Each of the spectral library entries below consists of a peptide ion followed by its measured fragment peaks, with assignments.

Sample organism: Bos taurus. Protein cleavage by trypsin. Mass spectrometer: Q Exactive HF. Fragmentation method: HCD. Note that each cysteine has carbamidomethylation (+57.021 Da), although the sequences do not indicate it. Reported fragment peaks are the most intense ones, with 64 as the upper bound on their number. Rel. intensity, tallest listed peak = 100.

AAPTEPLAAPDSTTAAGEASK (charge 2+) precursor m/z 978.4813
1134.523;100 = y12
1486.737;68 = y16
1205.562;42 = y13
310.140;39 = int PTE-H2O
328.150;32 = int PTE
1276.595;27 = y14
181.097;23 = int PT-H2O
353.218;19 = int PLAA
282.180;15 = int PLA
452.215;15 = b5-H2O
199.107;14 = int PT
175.119;14
680.367;14 = b7
922.450;14 = y10
743.875;12 = y16^2
961.449;12
960.485;11
562.280;11 = y6
470.225;11 = b5
399.188;11 = int APTE
183.150;11 = int PL-CO
491.243;10 = y5
474.254;9
211.145;9 = int PL
734.363;9 = y8
417.243;8
751.396;8 = b8
594.320;8
907.448;8 = y19^2
527.350;7
811.399;7
633.317;7 = y7
538.283;7 = int PTEPL
609.319;7
171.112;7 = int PT-CO
1207.550;7
234.146;6 = y2
1389.687;6 = y15
425.201;6 = int PTEP
880.346;5
288.202;5
901.393;5
1116.510;5 = y12-H2O
644.300;5
284.124;5 = int APD
240.134;5 = b3
754.378;5
155.080;5
323.169;5 = b4-H2O
733.367;5
381.177;5
227.476;5
227.102;4 = int EP
126.062;4
914.477;4
495.282;4
442.232;4 = a5
652.362;4 = a7
830.353;4
1616.799;4
1466.701;4
662.355;4 = b7-H2O
1468.707;4 = y16-H2O
424.256;4
Probability correct: 0.99